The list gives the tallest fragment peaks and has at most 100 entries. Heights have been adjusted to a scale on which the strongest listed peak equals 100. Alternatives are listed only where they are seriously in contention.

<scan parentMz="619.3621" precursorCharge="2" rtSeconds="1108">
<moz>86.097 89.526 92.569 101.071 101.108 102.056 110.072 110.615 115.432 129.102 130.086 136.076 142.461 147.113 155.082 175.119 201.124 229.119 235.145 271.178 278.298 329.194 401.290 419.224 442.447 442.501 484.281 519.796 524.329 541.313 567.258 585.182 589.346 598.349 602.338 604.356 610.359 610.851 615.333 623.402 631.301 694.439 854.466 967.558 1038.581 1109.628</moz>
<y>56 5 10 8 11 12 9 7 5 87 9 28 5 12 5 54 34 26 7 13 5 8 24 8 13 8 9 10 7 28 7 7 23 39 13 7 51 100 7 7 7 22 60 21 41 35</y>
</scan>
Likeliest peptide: KAALC(cam)AVHVIR
Confidence: 0.99
Modified residues: carbamidomethylation on C5
Formula: C54H96N18O13S
Mass error: -2.3 ppm
Share of listed intensity explained: 54%
Bonds covered: 8 of 10
Protein's organism: Homo sapiens
Peak labels:
* 175.119 = y1
* 524.329 = y4
* 623.402 = y5
* 694.439 = y6
* 854.466 = y7
* 967.558 = y8
* 484.281 = y8++
* 1038.581 = y9
* 519.796 = y9++
* 1109.628 = y10
* 271.178 = b3
* 615.333 = b6
* 419.224 = y7-NH3++
* 101.108 = a1
* 610.359 = precursor-H2O++
* 610.851 = precursor-NH3++
* 86.097 = imm(L/I)
* 110.072 = imm(H)

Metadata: Sample: Homo sapiens. Experimental condition: run type: fraction series; strain: MHCC97H; material: cells; health: hepatocellular carcinoma; method: Q Exactive, data-dependent LC-MS/MS; fraction: fraction 13. Method used for fragmentation: HCD.